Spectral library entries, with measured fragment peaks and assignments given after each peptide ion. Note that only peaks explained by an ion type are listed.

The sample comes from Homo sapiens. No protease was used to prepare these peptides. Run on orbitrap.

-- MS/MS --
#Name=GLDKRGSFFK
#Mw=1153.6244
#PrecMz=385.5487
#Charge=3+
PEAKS
120.0811 (rel. int. 1000) = F immonium
129.1026 (rel. int. 536) = y1-18
130.0866 (rel. int. 338) = y1-17
143.1183 (rel. int. 752) = a2
147.1132 (rel. int. 315) = y1
171.1133 (rel. int. 90) = b2
294.1820 (rel. int. 104) = y2
484.2565 (rel. int. 38) = y8-17(2+)
723.3936 (rel. int. 95) = y6-18
741.4084 (rel. int. 55) = y6
833.4629 (rel. int. 279) = a8
861.4573 (rel. int. 131) = b8
869.5009 (rel. int. 292) = y7
984.5284 (rel. int. 333) = y8
Confidence: near certain, 99%

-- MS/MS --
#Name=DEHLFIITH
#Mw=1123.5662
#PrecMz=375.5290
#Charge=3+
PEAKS
120.0811 (rel. int. 540) = F immonium
156.0771 (rel. int. 1000) = y1
217.0828 (rel. int. 30) = a2
223.1561 (rel. int. 32) = HL-28 internal
239.1147 (rel. int. 192) = y2-18
249.0991 (rel. int. 72) = EH-18 internal
251.1510 (rel. int. 56) = HL internal
257.1252 (rel. int. 457) = y2
267.1093 (rel. int. 80) = EH internal
364.1263 (rel. int. 141) = b3-18
370.2090 (rel. int. 213) = y3
382.1366 (rel. int. 643) = b3
467.2271 (rel. int. 61) = a4
477.2108 (rel. int. 29) = b4-18
483.2953 (rel. int. 53) = y4
495.2212 (rel. int. 289) = b4
614.2968 (rel. int. 144) = a5
642.2899 (rel. int. 70) = b5
Confidence: near certain, 99%

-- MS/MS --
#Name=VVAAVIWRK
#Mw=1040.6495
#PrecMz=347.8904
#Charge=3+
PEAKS
129.1027 (rel. int. 269) = y1-18
130.0867 (rel. int. 171) = y1-17
143.0820 (rel. int. 149) = AA internal
143.1184 (rel. int. 255) = VA-28 internal
147.1132 (rel. int. 195) = y1
171.1134 (rel. int. 219) = VA internal
171.1498 (rel. int. 407) = a2
199.1450 (rel. int. 78) = b2
242.1508 (rel. int. 182) = VAA internal
472.2690 (rel. int. 73) = y3-17
489.2947 (rel. int. 573) = y3
602.3790 (rel. int. 1000) = y4
701.4485 (rel. int. 678) = y5
772.4851 (rel. int. 519) = y6
843.5242 (rel. int. 302) = y7
Confidence: near certain, 99%

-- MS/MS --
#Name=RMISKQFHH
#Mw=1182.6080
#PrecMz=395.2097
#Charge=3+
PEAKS
156.0772 (rel. int. 1000) = y1
260.1551 (rel. int. 108) = a2
271.1237 (rel. int. 95) = b2-17
275.1260 (rel. int. 286) = y2-18
288.1499 (rel. int. 238) = b2
293.1362 (rel. int. 119) = y2
373.2392 (rel. int. 261) = a3
401.2341 (rel. int. 171) = b3
413.1942 (rel. int. 123) = QFH internal
460.2710 (rel. int. 199) = a4
470.2563 (rel. int. 111) = b4-18
488.2662 (rel. int. 246) = b4
616.3627 (rel. int. 280) = b5
Confidence: near certain, 99%